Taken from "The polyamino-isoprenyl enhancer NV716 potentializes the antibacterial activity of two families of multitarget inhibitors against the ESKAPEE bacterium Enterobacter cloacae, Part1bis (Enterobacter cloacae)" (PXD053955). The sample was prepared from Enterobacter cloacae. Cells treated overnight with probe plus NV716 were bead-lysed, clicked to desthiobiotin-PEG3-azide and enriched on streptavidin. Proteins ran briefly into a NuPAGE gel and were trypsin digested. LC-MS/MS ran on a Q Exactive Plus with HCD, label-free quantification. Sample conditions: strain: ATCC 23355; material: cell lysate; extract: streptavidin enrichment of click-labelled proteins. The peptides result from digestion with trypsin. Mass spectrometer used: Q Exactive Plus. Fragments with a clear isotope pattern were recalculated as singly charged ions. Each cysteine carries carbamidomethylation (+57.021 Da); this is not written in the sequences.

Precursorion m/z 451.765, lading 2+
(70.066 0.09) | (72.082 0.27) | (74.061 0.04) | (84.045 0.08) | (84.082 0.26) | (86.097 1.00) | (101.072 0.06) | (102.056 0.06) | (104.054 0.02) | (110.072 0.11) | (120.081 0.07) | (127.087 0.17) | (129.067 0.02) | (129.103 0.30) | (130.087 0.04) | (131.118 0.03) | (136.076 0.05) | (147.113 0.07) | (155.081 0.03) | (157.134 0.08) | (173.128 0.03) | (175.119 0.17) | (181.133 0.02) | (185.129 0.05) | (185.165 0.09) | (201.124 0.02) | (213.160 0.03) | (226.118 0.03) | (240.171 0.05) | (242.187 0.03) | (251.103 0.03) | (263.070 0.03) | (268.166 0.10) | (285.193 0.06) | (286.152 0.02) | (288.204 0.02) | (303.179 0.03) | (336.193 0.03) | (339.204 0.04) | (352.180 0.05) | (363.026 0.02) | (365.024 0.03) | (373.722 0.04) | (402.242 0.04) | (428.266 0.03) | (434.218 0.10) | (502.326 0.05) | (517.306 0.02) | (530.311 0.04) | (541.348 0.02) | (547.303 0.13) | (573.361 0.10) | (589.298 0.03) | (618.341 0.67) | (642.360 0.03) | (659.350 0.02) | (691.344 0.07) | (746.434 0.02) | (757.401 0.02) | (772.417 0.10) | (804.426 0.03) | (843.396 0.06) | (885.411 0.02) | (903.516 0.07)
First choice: [+43.0058]-LKALMQR (60%); else LK[+43.0058]ALMQR (25%); else something else (15%)
Peak labels for the first candidate: imm. L/I at 86.097 | y5+ at 618.341 | a1+ at 129.103 | imm. K-NH3 at 84.082 | y1+ at 175.119 | y4+ at 547.303 | y3+ at 434.218 | b2-NH3+ at 268.166 | imm. Q-NH3 at 84.045 | internal-AL-CO at 157.134 | b2+ at 285.193 | imm. Q at 101.072 | internal-AL at 185.129 | b3-NH3+ at 339.204 | y6++ at 373.722 | y2+ at 303.179 | imm. M at 104.054 | y2-NH3+ at 286.152 | y6+ at 746.434